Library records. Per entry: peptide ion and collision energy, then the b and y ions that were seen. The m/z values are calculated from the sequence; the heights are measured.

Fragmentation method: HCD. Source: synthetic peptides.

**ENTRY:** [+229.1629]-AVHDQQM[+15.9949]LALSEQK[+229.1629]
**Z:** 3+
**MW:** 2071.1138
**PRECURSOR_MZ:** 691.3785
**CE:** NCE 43
| Mass | height | ion |
| :--- | :--- | :--- |
| 269.171 | 310 | b3 2+ |
| 301.207 | 280 | b1 |
| 326.684 | 599 | b4 2+ |
| 376.276 | 549 | y1 |
| 390.714 | 859 | b5 2+ |
| 400.276 | 669 | b2 |
| 454.743 | 999 | b6 2+ |
| 504.334 | 300 | y2 |
| 528.261 | 360 | b7 2+ |
| 537.335 | 310 | b3 |
| 584.803 | 50 | b8 2+ |
| 633.377 | 170 | y3 |
| 652.362 | 639 | b4 |
| 720.409 | 470 | y4 |
| 780.420 | 150 | b5 |
| 833.493 | 210 | y5 |
| 904.530 | 120 | y6 |
| 908.479 | 90 | b6 |
| 1017.614 | 60 | y7 |

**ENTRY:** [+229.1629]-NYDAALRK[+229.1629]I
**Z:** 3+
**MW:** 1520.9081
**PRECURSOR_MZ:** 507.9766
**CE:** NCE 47
| Mass | height | ion |
| :--- | :--- | :--- |
| 132.102 | 11 | y1 |
| 323.234 | 34 | y3 2+ |
| 344.213 | 505 | b1 |
| 379.776 | 22 | y4 2+ |
| 415.295 | 22 | y5 2+ |
| 450.813 | 326 | y6 2+ |
| 489.360 | 359 | y2 |
| 507.276 | 303 | b2 |
| 517.285 | 34 | b7 2+ |
| 589.858 | 22 | y8 2+ |
| 622.303 | 999 | b3 |
| 645.461 | 11 | y3 |
| 693.341 | 393 | b4 |
| 764.378 | 202 | b5 |
| 877.462 | 34 | b6 |
| 900.619 | 11 | y6 |
| 1015.646 | 11 | y7 |
| 1033.563 | 11 | b7 |

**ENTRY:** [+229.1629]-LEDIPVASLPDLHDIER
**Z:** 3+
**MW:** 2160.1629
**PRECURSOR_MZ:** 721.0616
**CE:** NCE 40
| Mass | height | ion |
| :--- | :--- | :--- |
| 175.119 | 120 | y1 |
| 304.162 | 20 | y2 |
| 335.169 | 60 | y5 2+ |
| 343.254 | 50 | b1 |
| 391.711 | 30 | y6 2+ |
| 417.246 | 180 | y3 |
| 449.225 | 10 | y7 2+ |
| 472.297 | 70 | b2 |
| 497.751 | 70 | y8 2+ |
| 532.273 | 110 | y4 |
| 587.324 | 999 | b3 |
| 669.331 | 90 | y5 |
| 700.408 | 989 | b4 |
| 782.416 | 290 | y6 |
| 797.461 | 60 | b5 |
| 896.529 | 110 | b6 |
| 897.442 | 80 | y7 |
| 967.566 | 60 | b7 |
| 994.495 | 430 | y8 |
| 1054.598 | 50 | b8 |
| 1107.579 | 20 | y9 |
| 1194.611 | 60 | y10 |
| 1265.648 | 60 | y11 |
| 1364.717 | 20 | y12 |
| 1461.770 | 10 | y13 |

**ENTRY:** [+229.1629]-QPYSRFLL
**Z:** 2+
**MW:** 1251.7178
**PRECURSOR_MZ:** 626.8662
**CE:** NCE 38
| Mass | height | ion |
| :--- | :--- | :--- |
| 132.102 | 40 | y1 |
| 245.186 | 80 | y2 |
| 358.229 | 999 | b1 |
| 431.243 | 400 | b5 2+ |
| 448.255 | 10 | y7 2+ |
| 455.282 | 30 | b2 |
| 504.777 | 100 | b6 2+ |
| 548.355 | 30 | y4 |
| 561.319 | 120 | b7 2+ |
| 618.345 | 300 | b3 |
| 635.388 | 50 | y5 |
| 705.377 | 80 | b4 |
| 798.451 | 40 | y6 |
| 895.504 | 769 | y7 |

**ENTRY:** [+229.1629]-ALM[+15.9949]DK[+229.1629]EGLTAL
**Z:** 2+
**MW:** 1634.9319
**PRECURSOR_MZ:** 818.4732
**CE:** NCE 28
| Mass | height | ion |
| :--- | :--- | :--- |
| 203.139 | 20 | y2 |
| 301.207 | 210 | b1 |
| 304.187 | 30 | y3 |
| 414.291 | 160 | b2 |
| 517.309 | 70 | b5 2+ |
| 561.327 | 50 | b3 |
| 581.831 | 350 | b6 2+ |
| 603.335 | 10 | y6 |
| 610.341 | 120 | b7 2+ |
| 666.883 | 609 | b8 2+ |
| 676.354 | 360 | b4 |
| 717.407 | 779 | b9 2+ |
| 752.926 | 999 | b10 2+ |
| 960.593 | 370 | y7 |
| 1075.620 | 60 | y8 |
| 1222.655 | 40 | y9 |
| 1335.739 | 40 | y10 |

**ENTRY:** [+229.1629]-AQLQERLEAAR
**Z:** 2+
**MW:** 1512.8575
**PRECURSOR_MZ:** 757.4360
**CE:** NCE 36
| Mass | height | ion |
| :--- | :--- | :--- |
| 175.119 | 999 | y1 |
| 246.156 | 80 | y2 |
| 301.207 | 370 | b1 |
| 317.193 | 629 | y3 |
| 358.214 | 30 | y6 2+ |
| 429.266 | 380 | b2 |
| 446.236 | 90 | y4 |
| 478.280 | 110 | b6 2+ |
| 534.822 | 10 | b7 2+ |
| 542.350 | 210 | b3 |
| 559.320 | 240 | y5 |
| 599.343 | 200 | b8 2+ |
| 607.336 | 60 | y10 2+ |
| 634.862 | 130 | b9 2+ |
| 670.409 | 420 | b4 |
| 715.421 | 160 | y6 |
| 799.451 | 330 | b5 |
| 844.464 | 40 | y7 |
| 972.522 | 40 | y8 |
| 1085.606 | 50 | y9 |
| 1197.679 | 360 | b8 |
| 1213.665 | 40 | y10 |
| 1268.716 | 130 | b9 |
| 1339.753 | 490 | b10 |

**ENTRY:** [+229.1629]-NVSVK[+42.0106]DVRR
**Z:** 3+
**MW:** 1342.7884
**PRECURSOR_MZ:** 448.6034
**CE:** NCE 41
| Mass | height | ion |
| :--- | :--- | :--- |
| 166.114 | 30 | y2 2+ |
| 175.119 | 689 | y1 |
| 215.648 | 999 | y3 2+ |
| 273.161 | 40 | y4 2+ |
| 331.220 | 20 | y2 |
| 344.213 | 589 | b1 |
| 358.214 | 40 | y5 2+ |
| 407.748 | 30 | y6 2+ |
| 430.288 | 80 | y3 |
| 443.282 | 460 | b2 |
| 451.264 | 60 | y7 2+ |
| 500.799 | 60 | y8 2+ |
| 530.314 | 430 | b3 |
| 545.315 | 40 | y4 |
| 585.346 | 30 | b8 2+ |
| 629.382 | 80 | b4 |
| 715.421 | 20 | y5 |
| 799.488 | 20 | b5 |
| 901.521 | 20 | y7 |
| 914.514 | 70 | b6 |

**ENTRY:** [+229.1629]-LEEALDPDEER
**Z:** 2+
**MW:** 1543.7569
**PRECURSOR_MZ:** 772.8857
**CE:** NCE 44
| Mass | height | ion |
| :--- | :--- | :--- |
| 175.119 | 649 | y1 |
| 304.162 | 569 | y2 |
| 343.254 | 270 | b1 |
| 433.204 | 609 | y3 |
| 472.297 | 290 | b2 |
| 548.231 | 40 | y4 |
| 601.339 | 390 | b3 |
| 645.284 | 999 | y5 |
| 672.377 | 290 | b4 |
| 785.461 | 80 | b5 |
| 900.488 | 210 | b6 |
| 944.432 | 10 | y8 |

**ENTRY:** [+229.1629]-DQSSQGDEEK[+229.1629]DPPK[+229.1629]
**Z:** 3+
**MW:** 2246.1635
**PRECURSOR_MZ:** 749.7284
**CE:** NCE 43
| Mass | height | ion |
| :--- | :--- | :--- |
| 345.197 | 330 | b1 |
| 376.276 | 899 | y1 |
| 473.256 | 110 | b2 |
| 473.328 | 519 | y2 |
| 521.837 | 30 | y5 2+ |
| 560.288 | 100 | b3 |
| 570.381 | 999 | y3 |
| 647.320 | 100 | b4 |
| 650.879 | 30 | y7 2+ |
| 775.378 | 80 | b5 |
| 832.400 | 40 | b6 |
| 839.402 | 250 | b11 2+ |
| 947.427 | 160 | b7 |
| 1076.469 | 60 | b8 |
| 1205.512 | 50 | b9 |

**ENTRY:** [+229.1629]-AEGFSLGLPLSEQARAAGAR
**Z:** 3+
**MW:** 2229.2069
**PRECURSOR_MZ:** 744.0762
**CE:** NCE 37
| Mass | height | ion |
| :--- | :--- | :--- |
| 175.119 | 714 | y1 |
| 301.207 | 428 | b1 |
| 400.728 | 428 | y8 2+ |
| 430.250 | 285 | b2 |
| 445.252 | 285 | y5 |
| 487.271 | 143 | b3 |
| 613.834 | 428 | y12 2+ |
| 634.340 | 285 | b4 |
| 721.372 | 571 | b5 |
| 834.456 | 143 | b6 |
| 891.477 | 999 | b7 |
| 893.488 | 285 | b15 2+ |
| 900.989 | 143 | y18 2+ |
| 1004.561 | 428 | b8 |
| 1028.555 | 143 | b19 2+ |

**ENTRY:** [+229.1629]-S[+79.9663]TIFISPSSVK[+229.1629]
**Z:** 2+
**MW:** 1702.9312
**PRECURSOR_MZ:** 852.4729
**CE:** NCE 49
| Mass | height | ion |
| :--- | :--- | :--- |
| 376.276 | 999 | y1 |
| 397.169 | 220 | b1 |
| 475.344 | 200 | y2 |
| 562.376 | 210 | y3 |
| 611.300 | 40 | b3 |
| 649.408 | 110 | y4 |
| 746.461 | 250 | y5 |
| 833.493 | 90 | y6 |

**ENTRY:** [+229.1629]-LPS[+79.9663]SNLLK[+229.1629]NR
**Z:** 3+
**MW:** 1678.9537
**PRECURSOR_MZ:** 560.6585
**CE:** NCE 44
| Mass | height | ion |
| :--- | :--- | :--- |
| 175.119 | 350 | y1 |
| 289.162 | 90 | y2 |
| 323.714 | 30 | y3 2+ |
| 343.254 | 999 | b1 |
| 380.256 | 60 | y4 2+ |
| 436.798 | 60 | y5 2+ |
| 440.307 | 20 | b2 |
| 493.819 | 20 | y6 2+ |
| 537.335 | 90 | y7 2+ |
| 646.420 | 50 | y3 |
| 759.504 | 50 | y4 |
| 872.588 | 20 | y5 |
| 1073.663 | 30 | y7 |

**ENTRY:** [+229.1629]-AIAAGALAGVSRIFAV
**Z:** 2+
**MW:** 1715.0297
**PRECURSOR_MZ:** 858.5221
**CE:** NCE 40
| Mass | height | ion |
| :--- | :--- | :--- |
| 118.086 | 10 | y1 |
| 189.123 | 40 | y2 |
| 301.207 | 999 | b1 |
| 336.192 | 20 | y3 |
| 414.291 | 509 | b2 |
| 485.328 | 390 | b3 |
| 556.366 | 200 | b4 |
| 605.377 | 40 | y5 |
| 613.387 | 250 | b5 |
| 634.388 | 160 | b12 2+ |
| 684.424 | 460 | b6 |
| 690.930 | 20 | b13 2+ |
| 692.409 | 30 | y6 |
| 764.464 | 30 | b14 2+ |
| 797.508 | 200 | b7 |
| 799.983 | 40 | b15 2+ |
| 848.499 | 70 | y8 |
| 868.545 | 140 | b8 |
| 919.536 | 90 | y9 |
| 925.567 | 160 | b9 |
| 1024.635 | 30 | b10 |
| 1032.620 | 50 | y10 |
| 1103.657 | 40 | y11 |
| 1111.667 | 30 | b11 |
| 1160.679 | 150 | y12 |
| 1231.716 | 150 | y13 |
| 1302.753 | 260 | y14 |
| 1415.837 | 140 | y15 |

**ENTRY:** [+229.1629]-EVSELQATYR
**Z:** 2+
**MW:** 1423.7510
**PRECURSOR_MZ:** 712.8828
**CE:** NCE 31
| Mass | height | ion |
| :--- | :--- | :--- |
| 175.119 | 490 | y1 |
| 338.182 | 100 | y2 |
| 359.213 | 679 | b1 |
| 439.230 | 50 | y3 |
| 458.281 | 310 | b2 |
| 510.267 | 110 | y4 |
| 545.313 | 180 | b3 |
| 638.326 | 110 | y5 |
| 674.356 | 999 | b4 |
| 751.410 | 430 | y6 |
| 787.440 | 579 | b5 |
| 880.452 | 120 | y7 |
| 915.498 | 509 | b6 |
| 967.484 | 519 | y8 |
| 986.536 | 390 | b7 |
| 1066.553 | 599 | y9 |
| 1087.583 | 260 | b8 |